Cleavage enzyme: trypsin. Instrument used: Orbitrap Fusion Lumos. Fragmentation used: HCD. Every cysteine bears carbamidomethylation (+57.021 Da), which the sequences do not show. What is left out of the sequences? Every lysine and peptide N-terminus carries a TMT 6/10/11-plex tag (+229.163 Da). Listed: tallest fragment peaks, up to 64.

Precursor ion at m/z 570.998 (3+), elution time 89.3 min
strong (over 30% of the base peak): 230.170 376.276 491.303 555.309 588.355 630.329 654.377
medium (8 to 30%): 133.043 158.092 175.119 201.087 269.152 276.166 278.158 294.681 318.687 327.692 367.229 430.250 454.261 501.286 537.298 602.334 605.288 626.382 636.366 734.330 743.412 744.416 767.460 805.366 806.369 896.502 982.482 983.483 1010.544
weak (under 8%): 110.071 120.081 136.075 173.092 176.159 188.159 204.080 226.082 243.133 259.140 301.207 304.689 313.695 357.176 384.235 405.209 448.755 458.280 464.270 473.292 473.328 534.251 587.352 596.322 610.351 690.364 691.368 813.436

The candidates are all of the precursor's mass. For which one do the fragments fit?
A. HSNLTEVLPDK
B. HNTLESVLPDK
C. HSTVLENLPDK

Answer: C
Counting the matched b and y ions gives 7 for A, 6 for B and 15 for C.

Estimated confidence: 99%
Peak annotations: 588.36 y3, 376.28 y1, 654.38 b4, 230.17 intact tag, 555.31 b3, 491.30 y2, 767.46 b5, 537.30 b3-H2O, 896.50 b6, 1010.54 b7, 602.33 b9-NH3^2+, 367.23 b1, 626.38 a4, 269.15 b3-H2O^2+, 294.68 y3^2+, 636.37 b4-H2O, 454.26 b2, 318.69 b4-H2O^2+, 327.69 b4^2+, 278.16 b3^2+, 243.13 int LE, 110.07 H immonium, 473.29 y2-H2O, 448.76 b6^2+, 384.24 b5^2+, 357.18 int LEN
Probable co-eluting peptide: AEAELCAEAEETR (3+, m/z 569.94): 175.12 y1, 276.17 y2, 405.21 y3, 430.25 b2, 501.29 b3, 534.25 y4, 605.29 y5, 630.33 b4, 734.33 y6, 743.41 b5, 805.37 y7